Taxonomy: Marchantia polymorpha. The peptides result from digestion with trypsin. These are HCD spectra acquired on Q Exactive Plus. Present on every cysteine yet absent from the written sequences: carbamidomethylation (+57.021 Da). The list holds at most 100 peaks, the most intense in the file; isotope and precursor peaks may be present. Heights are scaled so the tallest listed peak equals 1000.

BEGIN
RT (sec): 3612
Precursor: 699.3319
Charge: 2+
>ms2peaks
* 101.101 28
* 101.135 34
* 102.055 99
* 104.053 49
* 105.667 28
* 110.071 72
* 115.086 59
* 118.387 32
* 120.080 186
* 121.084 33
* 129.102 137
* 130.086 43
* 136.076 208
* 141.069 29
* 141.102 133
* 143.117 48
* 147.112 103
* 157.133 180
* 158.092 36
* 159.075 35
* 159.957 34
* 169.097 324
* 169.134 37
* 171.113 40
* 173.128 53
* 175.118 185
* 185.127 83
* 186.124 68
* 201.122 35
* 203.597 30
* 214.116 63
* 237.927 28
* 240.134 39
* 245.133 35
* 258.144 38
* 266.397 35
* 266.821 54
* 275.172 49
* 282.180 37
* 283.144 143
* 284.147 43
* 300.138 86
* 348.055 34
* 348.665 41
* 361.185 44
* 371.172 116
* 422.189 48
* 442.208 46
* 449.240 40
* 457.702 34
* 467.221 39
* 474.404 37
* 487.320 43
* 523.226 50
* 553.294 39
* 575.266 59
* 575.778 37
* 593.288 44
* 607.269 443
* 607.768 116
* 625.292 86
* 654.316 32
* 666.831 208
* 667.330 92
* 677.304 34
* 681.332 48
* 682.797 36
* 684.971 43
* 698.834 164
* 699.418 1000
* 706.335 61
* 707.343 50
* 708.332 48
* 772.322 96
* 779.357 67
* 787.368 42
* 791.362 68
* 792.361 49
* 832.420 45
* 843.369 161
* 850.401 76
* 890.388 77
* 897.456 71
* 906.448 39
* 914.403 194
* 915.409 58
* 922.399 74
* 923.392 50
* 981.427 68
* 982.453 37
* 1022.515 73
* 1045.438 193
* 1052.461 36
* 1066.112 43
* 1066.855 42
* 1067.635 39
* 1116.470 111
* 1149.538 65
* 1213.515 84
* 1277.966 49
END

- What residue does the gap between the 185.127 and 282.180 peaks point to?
  The gap equals 97.053 and corresponds to proline (P), which has a residue mass of 97.053.

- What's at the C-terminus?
  Arginine, i.e. R.

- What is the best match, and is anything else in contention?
  * ALPAMAAM[Oxidation]ASYER (0.99)

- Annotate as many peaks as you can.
  175.118 -> y1, 467.221 -> y3, 625.292 -> y5, 772.322 -> y6, 843.369 -> y7, 422.189 -> y7++, 914.403 -> y8, 457.702 -> y8++, 1045.438 -> y9, 523.226 -> y9++, 1116.470 -> y10, 1213.515 -> y11, 607.269 -> y11++, 185.127 -> b2, 282.180 -> b3, 158.092 -> y1-NH3, 708.332 -> y6-CH4SO, 850.401 -> y8-CH4SO, 1149.538 -> y11-CH4SO, 575.266 -> y11-CH4SO++, 157.133 -> a2, 667.330 -> prec-CH4SO++, 300.138 -> internal-PAM, 371.172 -> internal-PAMA, 442.208 -> internal-PAMAA, 102.055 -> imm E, 104.053 -> imm M, 136.076 -> imm Y, 607.768 -> y11++ isotope, 915.409 -> y8 isotope

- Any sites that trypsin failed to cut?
  Zero missed sites.

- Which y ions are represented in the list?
  y1, y3, y5, y6, y7, y8, y9, y10 and y11.

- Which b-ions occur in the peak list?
  b2 and b3.